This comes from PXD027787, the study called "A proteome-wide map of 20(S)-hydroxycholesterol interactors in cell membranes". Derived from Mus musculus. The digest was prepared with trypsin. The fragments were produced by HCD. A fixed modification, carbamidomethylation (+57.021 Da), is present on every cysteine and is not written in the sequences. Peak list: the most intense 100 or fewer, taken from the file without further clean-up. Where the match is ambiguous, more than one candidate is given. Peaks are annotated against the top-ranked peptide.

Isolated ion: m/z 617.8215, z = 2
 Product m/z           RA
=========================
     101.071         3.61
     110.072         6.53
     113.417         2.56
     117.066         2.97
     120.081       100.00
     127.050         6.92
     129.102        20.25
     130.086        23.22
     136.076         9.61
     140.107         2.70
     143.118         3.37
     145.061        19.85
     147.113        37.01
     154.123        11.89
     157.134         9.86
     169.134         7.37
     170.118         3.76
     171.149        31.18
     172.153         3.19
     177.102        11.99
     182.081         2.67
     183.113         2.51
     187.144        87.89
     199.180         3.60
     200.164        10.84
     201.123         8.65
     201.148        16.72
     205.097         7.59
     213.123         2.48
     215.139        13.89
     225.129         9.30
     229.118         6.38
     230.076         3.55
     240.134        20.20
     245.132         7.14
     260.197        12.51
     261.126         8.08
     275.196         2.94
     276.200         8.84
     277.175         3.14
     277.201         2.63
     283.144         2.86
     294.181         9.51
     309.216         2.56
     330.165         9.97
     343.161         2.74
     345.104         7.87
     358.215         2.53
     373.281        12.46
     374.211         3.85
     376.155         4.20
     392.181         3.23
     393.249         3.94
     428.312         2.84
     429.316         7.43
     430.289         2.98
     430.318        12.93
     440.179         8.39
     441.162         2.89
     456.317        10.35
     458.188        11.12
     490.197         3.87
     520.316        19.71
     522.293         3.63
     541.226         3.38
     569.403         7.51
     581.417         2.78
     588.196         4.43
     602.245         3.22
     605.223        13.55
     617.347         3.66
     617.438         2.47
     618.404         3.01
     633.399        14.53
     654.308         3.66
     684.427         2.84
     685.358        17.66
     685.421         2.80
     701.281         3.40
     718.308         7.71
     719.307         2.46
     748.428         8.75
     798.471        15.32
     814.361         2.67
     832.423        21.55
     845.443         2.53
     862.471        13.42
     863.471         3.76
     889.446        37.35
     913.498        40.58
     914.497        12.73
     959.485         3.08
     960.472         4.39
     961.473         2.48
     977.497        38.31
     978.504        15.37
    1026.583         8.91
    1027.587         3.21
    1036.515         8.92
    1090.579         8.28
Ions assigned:
y1: 147.113
y2: 260.197
y3: 373.281
y4: 520.316
y5: 633.399
y6: 748.428
y7: 862.471
y8: 977.497
y9: 1090.579
b1: 145.061
b5: 602.245
y1-H2O: 129.102
y1-NH3: 130.086
y4-CH4SO: 456.317
y5-CH4SO: 569.403
y6-CH4SO: 684.427
y7-CH4SO: 798.471
y7-NH3: 845.443
y8-CH4SO: 913.498
y8-H2O: 959.485
y8-NH3: 960.472
y9-CH4SO: 1026.583
b2-H2O: 240.134
a1: 117.066
internal LDN: 343.161
internal DND: 345.104
internal IM(+15.99)L: 374.211
internal DIM(+15.99): 376.155
internal LDND: 458.188
internal NDIM(+15.99): 490.197
y7 iso1: 863.471
y8-CH4SO iso1: 914.497
y8-NH3 iso1: 961.473
y8 iso1: 978.504
y9-CH4SO iso1: 1027.587
Ranking: {"(+43.01)-TLDNDIM(+15.99)LIK": 0.90}
Chemical formula: C52H91N13O19S; Monoisotopic mass: 1233.6275 Da; Precursor error: +0.8 ppm; Matched intensity: 40%; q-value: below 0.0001; Observed mass: 1233.628 Da; Order not fixed by the main ion series: none